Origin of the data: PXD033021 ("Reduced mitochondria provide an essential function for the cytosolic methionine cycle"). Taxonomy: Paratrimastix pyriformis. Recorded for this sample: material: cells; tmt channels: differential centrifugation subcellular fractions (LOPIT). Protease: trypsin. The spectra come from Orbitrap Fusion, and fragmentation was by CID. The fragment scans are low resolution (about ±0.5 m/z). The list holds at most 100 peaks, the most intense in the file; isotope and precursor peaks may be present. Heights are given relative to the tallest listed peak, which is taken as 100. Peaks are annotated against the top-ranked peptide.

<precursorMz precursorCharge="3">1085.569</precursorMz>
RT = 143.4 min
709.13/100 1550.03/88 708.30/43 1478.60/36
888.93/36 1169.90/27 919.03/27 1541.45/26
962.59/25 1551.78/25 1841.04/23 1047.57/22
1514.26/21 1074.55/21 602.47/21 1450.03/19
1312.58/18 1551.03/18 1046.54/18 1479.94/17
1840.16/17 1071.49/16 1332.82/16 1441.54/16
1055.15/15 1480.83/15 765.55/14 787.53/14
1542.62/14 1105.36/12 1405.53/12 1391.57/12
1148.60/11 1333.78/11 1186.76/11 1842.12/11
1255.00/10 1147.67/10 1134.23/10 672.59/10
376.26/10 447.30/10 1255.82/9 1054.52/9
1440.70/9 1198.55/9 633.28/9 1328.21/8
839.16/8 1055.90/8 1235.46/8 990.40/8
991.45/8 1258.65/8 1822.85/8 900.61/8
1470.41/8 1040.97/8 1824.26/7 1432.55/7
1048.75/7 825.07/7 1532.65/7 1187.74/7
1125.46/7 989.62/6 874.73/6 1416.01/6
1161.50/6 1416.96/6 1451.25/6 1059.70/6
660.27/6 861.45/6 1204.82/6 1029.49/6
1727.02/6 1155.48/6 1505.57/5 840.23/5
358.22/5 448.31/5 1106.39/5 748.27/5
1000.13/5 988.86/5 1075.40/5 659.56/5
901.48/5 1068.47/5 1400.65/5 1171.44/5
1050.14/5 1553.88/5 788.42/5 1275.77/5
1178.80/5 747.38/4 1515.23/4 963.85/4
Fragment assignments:
  708.30 b_11 2+
  888.93 b_14 2+
  1841.04 y_15 13C
  1047.57 b_8
  602.47 b_4
  1046.54 y_8
  1479.94 y_12
  1840.16 y_15
  1332.82 y_11
  1480.83 y_12 13C
  765.55 b_12 2+
  787.53 b_6
  1105.36 b_18 2+
  1333.78 y_11 13C
  1186.76 b_9-NH3
  1255.00 b_22 2+
  1147.67 y_9
  376.26 y_1
  447.30 y_2
  1054.52 b_17 2+
  633.28 y_3
  839.16 b_13 2+
  1258.65 y_10-NH3
  1048.75 b_8 13C
  1187.74 b_9-NH3 13C
  989.62 y_7
  1416.01 b_11
  1416.96 b_11 13C
  861.45 y_5
  659.56 b_5
  788.42 b_6 13C
  1275.77 y_10
  747.38 y_4
Hits:
  [TMT6plex]-AGPFGQIFRPDNFVFGQTGAGNNWAK[TMT6plex] [secure, 99%]
Monoisotopic mass: 3253.6827 Da
Cleavages seen: 18 of 25
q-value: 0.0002
Precursor neutral mass: 3253.685 Da
Order not fixed by the main ion series: A1-F4, I7-F8, R9-D11, A20-G21